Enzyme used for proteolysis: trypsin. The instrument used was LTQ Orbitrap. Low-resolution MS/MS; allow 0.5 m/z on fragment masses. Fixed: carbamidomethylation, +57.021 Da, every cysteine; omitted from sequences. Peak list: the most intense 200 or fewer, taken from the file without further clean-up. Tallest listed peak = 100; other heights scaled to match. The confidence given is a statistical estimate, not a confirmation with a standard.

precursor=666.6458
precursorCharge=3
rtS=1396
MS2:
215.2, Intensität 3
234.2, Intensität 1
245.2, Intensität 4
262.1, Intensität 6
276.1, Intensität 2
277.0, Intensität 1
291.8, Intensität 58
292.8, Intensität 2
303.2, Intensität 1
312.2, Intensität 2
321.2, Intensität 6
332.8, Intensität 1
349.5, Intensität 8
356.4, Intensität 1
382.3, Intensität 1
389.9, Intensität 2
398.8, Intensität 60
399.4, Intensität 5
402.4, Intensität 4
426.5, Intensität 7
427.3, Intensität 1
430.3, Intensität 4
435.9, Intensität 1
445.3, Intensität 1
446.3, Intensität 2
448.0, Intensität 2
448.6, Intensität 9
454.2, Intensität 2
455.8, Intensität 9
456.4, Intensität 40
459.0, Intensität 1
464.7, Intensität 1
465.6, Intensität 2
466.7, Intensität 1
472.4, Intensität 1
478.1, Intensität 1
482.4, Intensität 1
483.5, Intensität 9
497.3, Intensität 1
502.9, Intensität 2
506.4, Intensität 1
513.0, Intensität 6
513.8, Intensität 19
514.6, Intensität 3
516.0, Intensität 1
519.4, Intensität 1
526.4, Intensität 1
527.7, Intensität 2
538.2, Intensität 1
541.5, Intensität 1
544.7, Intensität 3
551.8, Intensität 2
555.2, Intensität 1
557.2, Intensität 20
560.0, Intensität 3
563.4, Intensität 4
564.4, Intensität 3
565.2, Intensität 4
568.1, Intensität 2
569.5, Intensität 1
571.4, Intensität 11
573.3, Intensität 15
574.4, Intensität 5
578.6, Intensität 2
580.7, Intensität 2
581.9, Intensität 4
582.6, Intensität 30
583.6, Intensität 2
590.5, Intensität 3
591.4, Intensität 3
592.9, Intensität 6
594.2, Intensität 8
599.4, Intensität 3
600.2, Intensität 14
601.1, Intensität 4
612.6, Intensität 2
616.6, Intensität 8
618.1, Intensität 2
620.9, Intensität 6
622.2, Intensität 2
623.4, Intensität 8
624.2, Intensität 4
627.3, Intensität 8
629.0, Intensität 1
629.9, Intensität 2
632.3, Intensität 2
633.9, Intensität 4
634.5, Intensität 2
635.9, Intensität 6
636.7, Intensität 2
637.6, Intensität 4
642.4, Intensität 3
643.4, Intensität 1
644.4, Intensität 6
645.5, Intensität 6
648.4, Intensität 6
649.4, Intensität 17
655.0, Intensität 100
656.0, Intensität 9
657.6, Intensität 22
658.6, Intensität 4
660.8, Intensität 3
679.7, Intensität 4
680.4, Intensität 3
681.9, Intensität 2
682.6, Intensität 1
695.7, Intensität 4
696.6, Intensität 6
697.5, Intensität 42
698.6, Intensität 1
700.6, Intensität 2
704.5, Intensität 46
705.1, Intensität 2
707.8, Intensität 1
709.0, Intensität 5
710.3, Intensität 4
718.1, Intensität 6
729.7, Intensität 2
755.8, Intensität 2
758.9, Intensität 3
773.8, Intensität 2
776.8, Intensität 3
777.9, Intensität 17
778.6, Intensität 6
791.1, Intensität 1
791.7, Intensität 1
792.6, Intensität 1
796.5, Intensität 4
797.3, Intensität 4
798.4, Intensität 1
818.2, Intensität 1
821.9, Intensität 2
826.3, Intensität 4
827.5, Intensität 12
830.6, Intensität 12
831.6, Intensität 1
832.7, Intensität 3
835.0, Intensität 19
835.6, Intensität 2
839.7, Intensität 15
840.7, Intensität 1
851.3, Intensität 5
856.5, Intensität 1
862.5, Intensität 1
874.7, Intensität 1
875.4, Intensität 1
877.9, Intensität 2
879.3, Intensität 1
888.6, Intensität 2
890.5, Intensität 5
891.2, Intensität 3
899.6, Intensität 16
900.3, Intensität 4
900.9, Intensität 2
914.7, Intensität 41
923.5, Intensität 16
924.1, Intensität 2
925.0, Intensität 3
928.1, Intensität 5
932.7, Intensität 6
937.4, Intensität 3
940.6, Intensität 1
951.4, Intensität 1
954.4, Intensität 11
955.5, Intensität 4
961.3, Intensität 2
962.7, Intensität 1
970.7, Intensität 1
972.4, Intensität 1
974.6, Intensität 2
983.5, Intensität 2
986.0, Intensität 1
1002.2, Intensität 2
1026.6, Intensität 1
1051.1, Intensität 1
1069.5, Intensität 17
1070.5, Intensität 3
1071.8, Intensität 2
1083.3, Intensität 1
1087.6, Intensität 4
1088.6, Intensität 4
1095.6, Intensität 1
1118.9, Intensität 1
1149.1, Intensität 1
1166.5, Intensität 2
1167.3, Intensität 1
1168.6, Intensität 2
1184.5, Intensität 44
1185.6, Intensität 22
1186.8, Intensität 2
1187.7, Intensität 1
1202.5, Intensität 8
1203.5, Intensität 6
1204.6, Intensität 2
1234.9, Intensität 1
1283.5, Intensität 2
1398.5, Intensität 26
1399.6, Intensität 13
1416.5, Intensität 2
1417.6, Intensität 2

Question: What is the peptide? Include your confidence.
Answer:
  EAENFHEDDDVDVR[Label:13C(6)]PAK[Label:13C(6)]: 0.99

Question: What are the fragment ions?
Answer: 321.2 [y3]; 483.5 [y4]; 582.6 [y5]; 291.8 [y5 2+]; 697.5 [y6]; 349.5 [y6 2+]; 796.5 [y7]; 398.8 [y7 2+]; 456.4 [y8 2+]; 513.8 [y9 2+]; 571.4 [y10 2+]; 704.5 [y12 2+]; 777.9 [y13 2+]; 835.0 [y14 2+]; 557.2 [y14 3+]; 899.6 [y15 2+]; 600.2 [y15 3+]; 1202.5 [b10]; 839.7 [b14 2+]; 923.5 [b16 2+]; 312.2 [b3-H2O]; 573.3 [b5-H2O]; 954.4 [b8-H2O]; 1069.5 [b9-H2O]; 1184.5 [b10-H2O]; 1398.5 [b12-H2O]; 830.6 [b14-H2O 2+]; 914.7 [b16-H2O 2+]; 574.4 [b5-H2O 13C]; 583.6 [y5 13C]; 698.6 [y6 13C]; 955.5 [b8-H2O 13C]; 1070.5 [b9-H2O 13C]; 1185.6 [b10-H2O 13C]; 1203.5 [b10 13C]; 1399.6 [b12-H2O 13C]

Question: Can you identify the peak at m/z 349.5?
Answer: That's y6 2+ at m/z 349.5, in other words the last 6 residues (DVRPAK), charge 2+.

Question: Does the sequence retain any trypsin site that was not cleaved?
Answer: No site was missed.